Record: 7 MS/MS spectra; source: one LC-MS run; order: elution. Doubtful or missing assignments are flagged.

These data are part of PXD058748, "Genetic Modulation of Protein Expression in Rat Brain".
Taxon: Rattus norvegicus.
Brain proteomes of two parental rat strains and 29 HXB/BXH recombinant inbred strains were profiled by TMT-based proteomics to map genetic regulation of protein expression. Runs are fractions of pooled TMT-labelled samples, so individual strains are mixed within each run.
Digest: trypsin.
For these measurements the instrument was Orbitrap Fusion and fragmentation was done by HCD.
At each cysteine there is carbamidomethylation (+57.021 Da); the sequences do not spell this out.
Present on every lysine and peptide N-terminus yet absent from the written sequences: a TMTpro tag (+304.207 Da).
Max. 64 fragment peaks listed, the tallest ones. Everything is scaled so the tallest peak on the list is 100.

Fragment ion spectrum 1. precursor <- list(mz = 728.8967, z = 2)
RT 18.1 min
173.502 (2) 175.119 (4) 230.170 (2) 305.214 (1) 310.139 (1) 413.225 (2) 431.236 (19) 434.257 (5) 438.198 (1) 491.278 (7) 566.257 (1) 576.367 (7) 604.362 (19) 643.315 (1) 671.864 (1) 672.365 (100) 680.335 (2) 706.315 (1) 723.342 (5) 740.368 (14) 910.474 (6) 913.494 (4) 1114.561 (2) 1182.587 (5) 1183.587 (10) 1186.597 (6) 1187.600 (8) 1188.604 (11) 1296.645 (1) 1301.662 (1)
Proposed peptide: AEAEAAAVHGAR
Posterior probability: 60%
Peak assignments: 175.12 -> y(1)+, 305.21 -> tag ion

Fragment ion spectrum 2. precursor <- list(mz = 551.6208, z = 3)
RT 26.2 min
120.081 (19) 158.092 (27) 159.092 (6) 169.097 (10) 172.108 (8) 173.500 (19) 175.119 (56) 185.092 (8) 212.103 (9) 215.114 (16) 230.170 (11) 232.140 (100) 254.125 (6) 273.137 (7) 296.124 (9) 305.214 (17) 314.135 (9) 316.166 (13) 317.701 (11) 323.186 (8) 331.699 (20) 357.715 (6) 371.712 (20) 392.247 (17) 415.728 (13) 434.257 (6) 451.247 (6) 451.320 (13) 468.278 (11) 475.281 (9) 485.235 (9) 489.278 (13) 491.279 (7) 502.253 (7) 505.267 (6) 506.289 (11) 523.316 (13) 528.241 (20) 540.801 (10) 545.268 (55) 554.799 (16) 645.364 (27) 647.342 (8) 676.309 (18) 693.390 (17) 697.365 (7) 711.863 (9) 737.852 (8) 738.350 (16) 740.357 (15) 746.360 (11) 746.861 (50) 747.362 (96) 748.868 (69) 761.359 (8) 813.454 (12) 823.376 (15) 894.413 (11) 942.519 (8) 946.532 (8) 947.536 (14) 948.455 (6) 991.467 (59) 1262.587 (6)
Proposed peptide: SNRPAFMPSEGR
Posterior probability: 99%
Peak assignments: 120.08 -> immonium F, 158.09 -> y(1)-NH3+, 169.10 -> internal PA, 175.12 -> y(1)+, 185.09 -> internal PS, 215.11 -> y(2)-NH3+, 232.14 -> y(2)+, 273.14 -> y(5)++, 296.12 -> internal PSE-H2O, 305.21 -> tag ion, 314.14 -> internal PSE, 316.17 -> internal PAF, 323.19 -> b(3)-NH3++, 331.70 -> b(3)++, 371.71 -> b(4)-NH3++, 392.25 -> b(1)+, 489.28 -> b(6)++, 506.29 -> b(2)+, 528.24 -> y(5)-NH3+, 545.27 -> y(5)+, 554.80 -> b(7)++, 645.36 -> b(3)-NH3+, 676.31 -> y(6)+, 813.45 -> b(5)-NH3+, 823.38 -> y(7)+, 894.41 -> y(8)+, 991.47 -> y(9)+

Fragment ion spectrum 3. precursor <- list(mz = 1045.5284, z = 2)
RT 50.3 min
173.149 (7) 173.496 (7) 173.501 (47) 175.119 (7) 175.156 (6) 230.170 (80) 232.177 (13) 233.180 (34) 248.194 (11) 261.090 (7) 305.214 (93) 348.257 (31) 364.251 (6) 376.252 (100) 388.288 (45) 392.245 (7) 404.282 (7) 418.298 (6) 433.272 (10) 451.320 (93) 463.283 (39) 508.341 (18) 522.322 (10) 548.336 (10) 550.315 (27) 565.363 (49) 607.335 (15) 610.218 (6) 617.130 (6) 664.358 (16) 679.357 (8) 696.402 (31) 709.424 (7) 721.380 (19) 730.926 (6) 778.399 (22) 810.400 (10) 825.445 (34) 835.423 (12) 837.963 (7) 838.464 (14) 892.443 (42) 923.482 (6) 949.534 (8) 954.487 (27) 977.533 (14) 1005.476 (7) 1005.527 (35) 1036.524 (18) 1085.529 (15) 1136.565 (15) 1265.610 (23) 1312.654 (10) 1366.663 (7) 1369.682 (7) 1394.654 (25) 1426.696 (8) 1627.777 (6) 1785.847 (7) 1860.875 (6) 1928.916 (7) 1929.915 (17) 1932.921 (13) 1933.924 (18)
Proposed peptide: ASSGGGGGGLMEEMNK
Posterior probability: 99%
Peak assignments: 261.09 -> internal ME, 305.21 -> tag ion, 348.26 -> a(1)+, 376.25 -> b(1)+, 451.32 -> y(1)+, 463.28 -> b(2)+, 522.32 -> a(3)+, 548.34 -> y(2)-NH3+, 550.32 -> b(3)+, 565.36 -> y(2)+, 607.34 -> b(4)+, 664.36 -> b(5)+, 696.40 -> y(3)+, 721.38 -> b(6)+, 778.40 -> b(7)+, 825.45 -> y(4)+, 835.42 -> b(8)+, 892.44 -> b(9)+, 954.49 -> y(5)+, 977.53 -> a(10)+, 1005.53 -> b(10)+, 1036.52 -> parent-H2O++, 1085.53 -> y(6)+, 1136.57 -> b(11)+, 1265.61 -> b(12)+, 1312.65 -> y(9)+, 1366.66 -> a(13)+, 1369.68 -> y(10)+, 1394.65 -> b(13)+, 1426.70 -> y(11)+, 1627.78 -> y(14)+

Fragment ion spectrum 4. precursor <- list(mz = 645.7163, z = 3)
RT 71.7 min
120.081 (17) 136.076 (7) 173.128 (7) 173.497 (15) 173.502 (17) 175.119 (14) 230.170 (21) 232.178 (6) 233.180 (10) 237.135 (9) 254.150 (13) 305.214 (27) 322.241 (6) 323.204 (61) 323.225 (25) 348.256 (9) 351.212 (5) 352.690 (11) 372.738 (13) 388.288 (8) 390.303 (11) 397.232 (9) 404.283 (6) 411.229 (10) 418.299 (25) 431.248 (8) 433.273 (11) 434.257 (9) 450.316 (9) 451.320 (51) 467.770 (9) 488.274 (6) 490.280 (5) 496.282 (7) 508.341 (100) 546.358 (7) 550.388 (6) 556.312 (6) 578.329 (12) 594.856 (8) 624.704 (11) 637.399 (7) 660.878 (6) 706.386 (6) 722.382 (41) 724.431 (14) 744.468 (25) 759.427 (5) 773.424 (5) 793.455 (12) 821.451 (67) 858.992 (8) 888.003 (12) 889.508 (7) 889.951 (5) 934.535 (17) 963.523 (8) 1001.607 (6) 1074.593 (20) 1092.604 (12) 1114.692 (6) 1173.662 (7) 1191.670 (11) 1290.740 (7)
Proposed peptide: LCSGVLGTVVHGK
Posterior probability: 99%
Peak assignments: 237.14 -> internal VH, 305.21 -> tag ion, 323.20 -> y(3)++, 372.74 -> y(4)++, 390.30 -> a(1)+, 418.30 -> b(1)+, 451.32 -> y(1)+, 508.34 -> y(2)+, 578.33 -> b(2)+, 722.38 -> b(4)+, 744.47 -> y(4)+, 759.43 -> y(12)++, 793.46 -> a(5)+, 821.45 -> b(5)+, 934.54 -> b(6)+, 1001.61 -> y(7)+, 1074.59 -> b(8)-H2O+, 1092.60 -> b(8)+, 1114.69 -> y(8)+, 1173.66 -> b(9)-H2O+, 1191.67 -> b(9)+, 1290.74 -> b(10)+

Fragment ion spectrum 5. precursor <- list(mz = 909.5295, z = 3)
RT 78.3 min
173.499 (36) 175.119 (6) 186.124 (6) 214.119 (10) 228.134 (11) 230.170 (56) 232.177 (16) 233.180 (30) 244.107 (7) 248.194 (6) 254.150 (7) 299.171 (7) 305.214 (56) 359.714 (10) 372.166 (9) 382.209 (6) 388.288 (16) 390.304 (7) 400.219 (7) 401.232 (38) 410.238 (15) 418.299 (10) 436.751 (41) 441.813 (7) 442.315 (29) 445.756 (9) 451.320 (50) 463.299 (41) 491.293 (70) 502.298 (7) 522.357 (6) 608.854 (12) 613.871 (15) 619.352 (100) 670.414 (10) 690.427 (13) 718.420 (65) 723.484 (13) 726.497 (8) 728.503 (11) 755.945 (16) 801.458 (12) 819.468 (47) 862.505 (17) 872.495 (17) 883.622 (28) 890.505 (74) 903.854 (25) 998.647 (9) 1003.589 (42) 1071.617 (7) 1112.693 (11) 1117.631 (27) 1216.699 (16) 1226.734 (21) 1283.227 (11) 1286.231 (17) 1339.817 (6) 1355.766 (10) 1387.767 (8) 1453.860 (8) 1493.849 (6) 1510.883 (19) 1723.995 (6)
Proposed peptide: WQVTAINVGNINNDKK
Posterior probability: 99%
Peak assignments: 186.12 -> internal NV-CO, 214.12 -> internal NV, 228.13 -> internal QV, 299.17 -> internal AIN, 305.21 -> tag ion, 400.22 -> internal QVTA, 442.32 -> y(2)++, 451.32 -> y(1)+, 463.30 -> a(1)+, 491.29 -> b(1)+, 613.87 -> y(5)++, 619.35 -> b(2)+, 670.41 -> y(6)++, 690.43 -> a(3)+, 718.42 -> b(3)+, 755.95 -> y(8)++, 801.46 -> b(4)-H2O+, 819.47 -> b(4)+, 862.51 -> y(10)++, 872.50 -> b(5)-H2O+, 883.62 -> y(2)+, 890.51 -> b(5)+, 903.85 -> parent-NH3+++, 998.65 -> y(3)+, 1003.59 -> b(6)+, 1112.69 -> y(4)+, 1117.63 -> b(7)+, 1216.70 -> b(8)+, 1226.73 -> y(5)+, 1339.82 -> y(6)+, 1387.77 -> b(10)+, 1453.86 -> y(7)+, 1493.85 -> y(8)-NH3+, 1510.88 -> y(8)+, 1724.00 -> y(10)+

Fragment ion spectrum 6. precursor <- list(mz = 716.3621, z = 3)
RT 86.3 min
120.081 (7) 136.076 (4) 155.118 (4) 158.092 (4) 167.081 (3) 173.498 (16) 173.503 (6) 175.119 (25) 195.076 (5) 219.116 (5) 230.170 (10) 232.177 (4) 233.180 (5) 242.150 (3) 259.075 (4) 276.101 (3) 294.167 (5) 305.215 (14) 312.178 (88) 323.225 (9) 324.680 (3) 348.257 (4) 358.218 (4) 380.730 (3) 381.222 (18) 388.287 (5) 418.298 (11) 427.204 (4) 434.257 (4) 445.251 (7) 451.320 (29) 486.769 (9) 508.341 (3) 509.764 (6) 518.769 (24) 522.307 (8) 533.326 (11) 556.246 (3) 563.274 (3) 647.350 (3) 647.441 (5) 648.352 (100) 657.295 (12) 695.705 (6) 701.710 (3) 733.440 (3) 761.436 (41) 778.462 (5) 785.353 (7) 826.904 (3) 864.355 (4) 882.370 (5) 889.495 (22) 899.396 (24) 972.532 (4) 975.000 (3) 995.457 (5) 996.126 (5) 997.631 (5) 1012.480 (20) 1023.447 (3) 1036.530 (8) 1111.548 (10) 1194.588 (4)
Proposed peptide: IDDLQM(ox)VLNQTEDHR
Posterior probability: 99%
Peak assignments: 158.09 -> y(1)-NH3+, 175.12 -> y(1)+, 242.15 -> internal LQ, 276.10 -> internal QM(ox), 294.17 -> y(2)-H2O+, 305.22 -> tag ion, 312.18 -> y(2)+, 418.30 -> b(1)+, 427.20 -> y(3)+, 533.33 -> b(2)+, 556.25 -> y(4)+, 648.35 -> b(3)+, 657.30 -> y(5)+, 733.44 -> a(4)+, 761.44 -> b(4)+, 785.35 -> y(6)+, 882.37 -> y(7)-NH3+, 889.50 -> b(5)+, 899.40 -> y(7)+, 972.53 -> b(6)-CH4SO+, 995.46 -> y(8)-NH3+, 1012.48 -> y(8)+, 1036.53 -> b(6)+, 1111.55 -> y(9)+, 1194.59 -> y(10)-CH4SO+

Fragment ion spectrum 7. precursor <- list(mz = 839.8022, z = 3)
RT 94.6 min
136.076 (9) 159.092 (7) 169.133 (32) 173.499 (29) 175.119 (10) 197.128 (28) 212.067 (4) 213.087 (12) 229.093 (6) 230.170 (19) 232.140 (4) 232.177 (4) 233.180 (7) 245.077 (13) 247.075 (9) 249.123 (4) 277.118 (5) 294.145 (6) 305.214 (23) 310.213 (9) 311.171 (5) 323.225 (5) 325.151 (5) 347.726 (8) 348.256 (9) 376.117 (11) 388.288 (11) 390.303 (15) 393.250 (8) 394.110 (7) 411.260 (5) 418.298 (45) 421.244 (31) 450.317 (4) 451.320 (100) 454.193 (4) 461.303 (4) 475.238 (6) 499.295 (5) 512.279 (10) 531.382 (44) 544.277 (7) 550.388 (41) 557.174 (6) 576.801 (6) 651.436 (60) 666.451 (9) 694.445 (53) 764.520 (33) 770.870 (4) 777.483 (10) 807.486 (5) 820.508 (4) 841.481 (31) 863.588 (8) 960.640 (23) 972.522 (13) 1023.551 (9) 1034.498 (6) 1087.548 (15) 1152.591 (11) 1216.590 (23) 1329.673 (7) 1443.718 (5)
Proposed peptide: ILYM(ox)MDEINNPVLTVK
Posterior probability: 99%
Peak assignments: 136.08 -> immonium Y, 169.13 -> internal PV-CO, 197.13 -> internal PV, 229.09 -> internal NN, 245.08 -> internal DE, 247.08 -> internal MD, 305.21 -> tag ion, 310.21 -> internal PVL, 311.17 -> internal NPV, 376.12 -> internal MDE, 390.30 -> a(1)+, 394.11 -> internal M(ox)MD, 411.26 -> internal PVLT, 418.30 -> b(1)+, 451.32 -> y(1)+, 531.38 -> b(2)+, 550.39 -> y(2)+, 557.17 -> internal YM(ox)MD, 651.44 -> y(3)+, 666.45 -> a(3)+, 694.45 -> b(3)+, 764.52 -> y(4)+, 777.48 -> b(4)-CH4SO+, 841.48 -> b(4)+, 863.59 -> y(5)+, 960.64 -> y(6)+, 972.52 -> b(5)+, 1023.55 -> b(6)-CH4SO+, 1087.55 -> b(6)+, 1152.59 -> b(7)-CH4SO+, 1216.59 -> b(7)+, 1329.67 -> b(8)+, 1443.72 -> b(9)+